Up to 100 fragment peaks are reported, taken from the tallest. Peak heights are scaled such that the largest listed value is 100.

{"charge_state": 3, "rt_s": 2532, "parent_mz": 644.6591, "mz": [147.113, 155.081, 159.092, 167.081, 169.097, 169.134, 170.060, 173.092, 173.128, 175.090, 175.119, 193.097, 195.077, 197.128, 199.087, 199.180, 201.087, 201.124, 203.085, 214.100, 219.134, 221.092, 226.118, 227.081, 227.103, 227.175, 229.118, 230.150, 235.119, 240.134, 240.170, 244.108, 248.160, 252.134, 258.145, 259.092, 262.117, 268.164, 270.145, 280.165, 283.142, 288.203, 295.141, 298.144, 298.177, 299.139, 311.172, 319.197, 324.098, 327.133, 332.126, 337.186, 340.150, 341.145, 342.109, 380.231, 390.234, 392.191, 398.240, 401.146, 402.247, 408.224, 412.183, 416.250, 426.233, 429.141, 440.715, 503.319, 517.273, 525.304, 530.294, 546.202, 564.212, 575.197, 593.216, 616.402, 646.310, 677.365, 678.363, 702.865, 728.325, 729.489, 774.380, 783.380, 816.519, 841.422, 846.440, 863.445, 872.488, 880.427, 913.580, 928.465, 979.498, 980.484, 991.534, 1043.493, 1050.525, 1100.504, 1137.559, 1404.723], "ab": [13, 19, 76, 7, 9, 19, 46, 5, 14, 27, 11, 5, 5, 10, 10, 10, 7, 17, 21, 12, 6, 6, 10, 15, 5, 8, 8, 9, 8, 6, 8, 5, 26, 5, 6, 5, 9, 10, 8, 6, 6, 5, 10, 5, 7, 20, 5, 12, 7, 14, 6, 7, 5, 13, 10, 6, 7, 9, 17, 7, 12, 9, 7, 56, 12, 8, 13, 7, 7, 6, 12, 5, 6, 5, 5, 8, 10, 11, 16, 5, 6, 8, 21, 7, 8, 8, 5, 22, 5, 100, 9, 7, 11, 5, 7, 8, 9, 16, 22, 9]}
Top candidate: MAEPVPGISAVPHEDNLR (firm)
Modifications: none
Precursor mass error: -0.8 ppm
Intensity explained: 27%
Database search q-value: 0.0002
From protein: E2 ubiquitin-conjugating enzyme (MMYC01_202084, A0A175WBM8)
Taxon: Madurella mycetomatis
Observed mass: 1930.955 Da
Peptide ends: one end was not made by the enzyme
Annotated peaks: y7+ (880.427); a2+ (175.090); y10+ (1137.559); b2+ (203.085); y7++ (440.715); y3+ (402.247); int. PGISA (426.233); y1+ (175.119); y8+ (979.498); y5+ (646.310); int. PGI (268.164); y9+ (1050.525); y13+ (1404.723); y6++ (392.191); y6+ (783.380); y4+ (517.273); b3+ (332.126); int. PGISAV (525.304); int. GIS-H2O (240.134); int. GIS (258.145); y13++ (702.865); y2+ (288.203)

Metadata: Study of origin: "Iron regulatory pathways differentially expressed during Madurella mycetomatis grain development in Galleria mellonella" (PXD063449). The sample is from Madurella mycetomatis. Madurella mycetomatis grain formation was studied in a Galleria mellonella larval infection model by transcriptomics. Sample conditions: strain: MM55; material: mycelia; treatment: iron limitation; time: 7 days; medium: iron-deplete yeast nitrogen base with glucose and glutamine, pH 6.5; extract: SDS lysate, FASP tryptic digest. Digested with trypsin. Precursors were fragmented using HCD; instrument: Q Exactive.